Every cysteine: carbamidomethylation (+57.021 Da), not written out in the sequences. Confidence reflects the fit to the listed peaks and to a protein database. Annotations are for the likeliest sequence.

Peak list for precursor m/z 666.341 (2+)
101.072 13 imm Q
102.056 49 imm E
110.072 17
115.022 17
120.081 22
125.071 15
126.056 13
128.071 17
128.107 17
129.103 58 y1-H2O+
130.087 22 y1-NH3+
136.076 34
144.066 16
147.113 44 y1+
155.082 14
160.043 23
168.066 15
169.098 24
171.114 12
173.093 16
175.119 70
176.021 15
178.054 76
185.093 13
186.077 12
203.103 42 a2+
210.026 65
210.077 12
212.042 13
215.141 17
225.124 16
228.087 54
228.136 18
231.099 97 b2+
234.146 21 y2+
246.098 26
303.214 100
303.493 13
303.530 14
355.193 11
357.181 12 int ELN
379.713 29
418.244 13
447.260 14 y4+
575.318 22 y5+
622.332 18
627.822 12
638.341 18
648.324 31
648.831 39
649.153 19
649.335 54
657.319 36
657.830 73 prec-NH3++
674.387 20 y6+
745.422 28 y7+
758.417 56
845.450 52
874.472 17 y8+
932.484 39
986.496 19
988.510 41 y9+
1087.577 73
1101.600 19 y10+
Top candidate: TELNEAVQNVSK
Posterior probability: 0.90
Next best: none
Elemental formula: C55H94N16O22
Share of listed intensity explained: 31%
From protein: Beta sliding clamp (dnaN, A0ABT6TRW8)
Residues: 8-19

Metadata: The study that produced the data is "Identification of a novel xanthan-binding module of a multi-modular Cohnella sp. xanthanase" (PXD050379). Organism(s): Cohnella sp. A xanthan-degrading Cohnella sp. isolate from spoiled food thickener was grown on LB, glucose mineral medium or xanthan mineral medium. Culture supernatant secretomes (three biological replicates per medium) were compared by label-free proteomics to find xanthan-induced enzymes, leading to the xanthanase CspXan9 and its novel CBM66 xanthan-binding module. Conditions of this sample: strain: 56 VKM B-36720; genome: JAZDQE000000000; material: culture supernatant (secretome); extract: in-gel tryptic digest. Proteins were cut into peptides with trypsin. Acquisition details: instrument Q Exactive HF, fragmentation HCD.